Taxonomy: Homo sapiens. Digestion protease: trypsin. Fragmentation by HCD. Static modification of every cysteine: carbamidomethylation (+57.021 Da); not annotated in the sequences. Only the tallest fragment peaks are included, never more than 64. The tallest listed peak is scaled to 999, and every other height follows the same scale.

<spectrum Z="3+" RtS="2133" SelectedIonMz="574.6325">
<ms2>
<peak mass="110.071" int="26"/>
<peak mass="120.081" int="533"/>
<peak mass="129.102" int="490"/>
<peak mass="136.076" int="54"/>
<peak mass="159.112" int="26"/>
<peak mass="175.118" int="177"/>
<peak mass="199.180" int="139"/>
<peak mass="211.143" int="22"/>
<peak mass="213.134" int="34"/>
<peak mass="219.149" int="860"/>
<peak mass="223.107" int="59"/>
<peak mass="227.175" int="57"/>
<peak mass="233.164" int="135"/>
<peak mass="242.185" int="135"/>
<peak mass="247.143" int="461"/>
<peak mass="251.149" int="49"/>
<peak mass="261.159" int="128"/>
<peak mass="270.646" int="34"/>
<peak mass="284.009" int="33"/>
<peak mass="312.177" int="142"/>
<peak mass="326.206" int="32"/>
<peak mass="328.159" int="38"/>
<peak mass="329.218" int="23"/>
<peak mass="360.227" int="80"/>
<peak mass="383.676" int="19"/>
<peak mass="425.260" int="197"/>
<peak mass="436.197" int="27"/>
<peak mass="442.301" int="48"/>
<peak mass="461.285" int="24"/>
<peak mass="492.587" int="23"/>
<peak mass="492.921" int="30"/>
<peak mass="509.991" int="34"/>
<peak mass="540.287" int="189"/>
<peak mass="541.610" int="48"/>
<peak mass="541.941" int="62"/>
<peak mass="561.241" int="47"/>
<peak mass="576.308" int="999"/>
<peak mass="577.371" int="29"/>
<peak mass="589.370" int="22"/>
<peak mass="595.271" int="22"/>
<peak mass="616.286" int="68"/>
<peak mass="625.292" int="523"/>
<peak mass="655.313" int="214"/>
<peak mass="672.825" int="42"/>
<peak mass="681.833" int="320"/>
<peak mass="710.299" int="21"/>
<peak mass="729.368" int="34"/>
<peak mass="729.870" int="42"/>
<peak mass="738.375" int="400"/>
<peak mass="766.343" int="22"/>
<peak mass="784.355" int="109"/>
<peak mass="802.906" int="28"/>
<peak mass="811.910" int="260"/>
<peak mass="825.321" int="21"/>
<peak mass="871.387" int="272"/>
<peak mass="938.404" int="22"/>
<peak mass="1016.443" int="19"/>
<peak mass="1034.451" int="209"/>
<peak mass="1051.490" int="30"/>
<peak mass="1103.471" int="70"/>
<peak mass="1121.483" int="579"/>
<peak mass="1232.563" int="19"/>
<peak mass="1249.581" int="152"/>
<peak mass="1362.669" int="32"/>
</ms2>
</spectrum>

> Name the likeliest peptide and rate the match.
VFIIKSYSEDDIHR, probability 99%

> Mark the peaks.
110.07,Imm-H
120.08,Imm-F
136.08,Imm-Y
175.12,y1
199.18,int(II-CO)
213.13,y3 2+
219.15,a2
227.18,int(II)
233.16,int(FI-CO)
242.19,int(IK)
247.14,b2
251.15,int(IH)
261.16,int(FI)
270.65,y4 2+
312.18,y2
328.16,y5 2+
329.22,int(IKS)
360.23,b3
383.68,y6-H2O 2+
425.26,y3
436.20,y7 2+
442.30,int(IIKS)
492.59,y12 3+
492.92,y12 3+ isotope
540.29,y4
541.61,y13 3+
541.94,y13 3+ isotope
561.24,y9 2+
616.29,y10-H2O 2+
625.29,y10 2+
655.31,y5
672.83,y11-H2O 2+
681.83,y11 2+
729.37,y12-H2O 2+
729.87,y12-H2O 2+ isotope
738.38,y12 2+
766.34,y6-H2O
784.36,y6
802.91,y13-H2O 2+
811.91,y13 2+
871.39,y7
1016.44,y8-H2O
1034.45,y8
1103.47,y9-H2O
1121.48,y9
1249.58,y10
1362.67,y11